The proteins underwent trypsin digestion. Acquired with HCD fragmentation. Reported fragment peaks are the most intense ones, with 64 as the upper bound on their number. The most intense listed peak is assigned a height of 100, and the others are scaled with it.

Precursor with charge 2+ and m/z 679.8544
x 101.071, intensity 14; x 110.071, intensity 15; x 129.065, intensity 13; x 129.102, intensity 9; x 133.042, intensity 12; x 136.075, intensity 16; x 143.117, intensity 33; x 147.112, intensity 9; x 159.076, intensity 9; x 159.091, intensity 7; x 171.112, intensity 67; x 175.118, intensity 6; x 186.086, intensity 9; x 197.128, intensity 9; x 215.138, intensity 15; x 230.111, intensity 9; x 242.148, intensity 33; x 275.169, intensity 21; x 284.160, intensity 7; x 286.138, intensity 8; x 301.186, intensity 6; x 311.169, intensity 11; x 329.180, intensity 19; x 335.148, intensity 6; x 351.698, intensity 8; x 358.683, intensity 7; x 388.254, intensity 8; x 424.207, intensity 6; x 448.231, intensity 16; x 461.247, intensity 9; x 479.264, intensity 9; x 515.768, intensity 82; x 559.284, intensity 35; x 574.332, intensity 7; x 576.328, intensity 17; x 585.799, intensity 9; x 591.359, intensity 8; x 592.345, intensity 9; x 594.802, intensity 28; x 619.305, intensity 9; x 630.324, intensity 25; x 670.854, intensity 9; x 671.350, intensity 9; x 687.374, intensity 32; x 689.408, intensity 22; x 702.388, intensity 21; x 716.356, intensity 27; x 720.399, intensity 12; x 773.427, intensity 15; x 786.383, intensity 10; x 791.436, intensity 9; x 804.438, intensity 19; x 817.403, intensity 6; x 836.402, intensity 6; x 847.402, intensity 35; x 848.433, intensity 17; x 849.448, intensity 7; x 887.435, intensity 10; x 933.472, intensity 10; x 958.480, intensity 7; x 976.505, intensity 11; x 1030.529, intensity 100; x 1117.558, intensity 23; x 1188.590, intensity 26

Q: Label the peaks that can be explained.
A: imm C(cam) 133.042; a2 143.117; internal-AS 159.076; b2 171.112; y1 175.118; internal-AAS 230.111; b3 242.148; a4 301.186; b4-H2O 311.169; b4 329.180; y2 335.148; y3 448.231; y8 2+ 515.768; y9 2+ 559.284; y4 576.328; y10-H2O 2+ 585.799; y10 2+ 594.802; y11 2+ 630.324; prec-H2O 2+ 670.854; prec-H2O 2+ iso1 671.350; y5 689.408; y6 804.438; y7 933.472; y8 1030.529; y9 1117.558; y10 1188.590

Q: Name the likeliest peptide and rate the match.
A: VAASPEDIKLC(cam)R (very high)

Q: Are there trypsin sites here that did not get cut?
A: Missed sites: 1, after K9.

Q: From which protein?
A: Small ribosomal subunit protein mS27 (MRPS27, Q92552), residues 266 to 277.

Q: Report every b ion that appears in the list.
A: b2, b3 and b4.